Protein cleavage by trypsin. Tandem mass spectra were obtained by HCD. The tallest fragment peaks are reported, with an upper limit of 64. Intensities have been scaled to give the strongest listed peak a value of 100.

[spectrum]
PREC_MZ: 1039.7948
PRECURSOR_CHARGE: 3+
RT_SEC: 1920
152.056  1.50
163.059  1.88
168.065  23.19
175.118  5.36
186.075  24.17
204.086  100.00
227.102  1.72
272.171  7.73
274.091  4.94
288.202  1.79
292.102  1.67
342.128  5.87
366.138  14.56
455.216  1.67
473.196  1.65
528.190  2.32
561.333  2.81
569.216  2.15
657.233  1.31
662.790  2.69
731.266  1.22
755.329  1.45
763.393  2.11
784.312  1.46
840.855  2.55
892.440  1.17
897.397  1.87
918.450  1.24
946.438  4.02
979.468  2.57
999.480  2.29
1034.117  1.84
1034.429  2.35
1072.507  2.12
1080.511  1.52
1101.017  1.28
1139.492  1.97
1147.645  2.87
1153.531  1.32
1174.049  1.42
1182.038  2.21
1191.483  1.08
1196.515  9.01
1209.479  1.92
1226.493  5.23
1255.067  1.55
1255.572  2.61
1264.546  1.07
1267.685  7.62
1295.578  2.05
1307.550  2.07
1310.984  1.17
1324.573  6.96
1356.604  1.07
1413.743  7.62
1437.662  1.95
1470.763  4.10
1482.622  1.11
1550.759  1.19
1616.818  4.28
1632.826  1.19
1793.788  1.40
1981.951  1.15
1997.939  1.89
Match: QEQSPNANNDQPEDLIQGC(cam)SESDSSVLR
Chance of being right: 0.99
Modified residues: carbamidomethylation on C19; Formula: C123H197N39O54S; Calculated monoisotopic mass: 3116.3589 Da; Matched intensity: 21%; Residues the ladder does not order: Q1-S4, P5-A7, N8-Q11, P12-D14, S22-D23, S24-V26
Explained peaks: 175.118 = y1 | 288.202 = y2 | 342.128 = internal PED | 455.216 = internal PEDL | 473.196 = b4 | 561.333 = y5 | 662.790 = y12++ | 755.329 = b7 | 763.393 = y7 | 892.440 = y8 | 946.438 = y17++ | 979.468 = y9 | 1034.117 = precursor-NH3+++ | 1139.492 = y10 | 1196.515 = y11 | 1209.479 = b11-NH3 | 1226.493 = b11 | 1307.550 = y12-NH3 | 1324.573 = y12 | 1437.662 = y13 | 1550.759 = y14 | 1793.788 = b16